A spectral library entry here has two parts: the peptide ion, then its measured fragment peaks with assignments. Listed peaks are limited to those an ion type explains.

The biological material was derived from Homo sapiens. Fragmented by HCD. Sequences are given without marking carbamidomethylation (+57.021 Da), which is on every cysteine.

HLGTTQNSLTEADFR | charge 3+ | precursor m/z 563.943
110.072:113 "imm H"
120.081:52 "imm F"
175.119:100 "y1"
201.123:20 "int(SL)"
203.103:47 "int(TT)"
223.155:119 "a2"
231.097:62 "int(TE)"
251.151:210 "b2"
305.160:50 "y2-17"
310.661:58 "b6-18^2+"
322.188:842 "y2"
369.676:27 "y6^2+"
376.690:23 "b7^2+"
391.210:60 "b4-18"
409.220:88 "b4"
411.198:186 "b8-18^2+"
420.203:165 "b8^2+"
437.216:80 "y3"
491.231:20 "y4-17"
492.259:119 "b5-18"
508.252:215 "y4"
510.266:123 "b5"
619.289:26 "y5-18"
620.315:101 "b6-18"
621.308:19 "b6-17"
637.295:295 "y5"
638.323:315 "b6"
720.326:21 "y6-18"
738.342:999 "y6"
752.370:147 "b7"
821.390:211 "b8-18"
833.423:21 "y7-18"
834.413:20 "y7-17"
839.405:191 "b8"
851.424:217 "y7"
938.461:89 "y8"
952.493:41 "b9"
1052.486:80 "y9"
1053.523:33 "b10"
Reliability: 0.99

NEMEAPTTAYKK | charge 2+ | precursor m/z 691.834
129.103:250 "y1-18"
130.086:57 "y1-17"
136.076:49 "imm Y"
147.113:68 "y1"
171.113:73 "int(PT-28)"
181.098:55 "int(PT-18)"
199.108:44 "int(PT)"
216.098:476 "a2"
226.082:389 "b2-18"
233.096:57 "int(EM-28)"
243.080:72 "int(EM-18)"
244.093:752 "b2"
261.091:179 "int(EM)"
292.166:152 "int(YK)"
332.128:146 "int(MEA)"
357.120:52 "b3-18"
358.109:132 "b3-17"
371.194:162 "int(APTT)"
375.133:405 "b3"
438.273:64 "y3"
504.174:71 "b4"
509.307:79 "y4"
534.256:177 "int(PTTAY)"
610.354:63 "y5"
808.460:999 "y7"
861.483:83 "y8-18"
879.493:505 "y8"
990.524:66 "y9-18"
1008.545:529 "y9"
1139.576:255 "y10"
Reliability: 0.99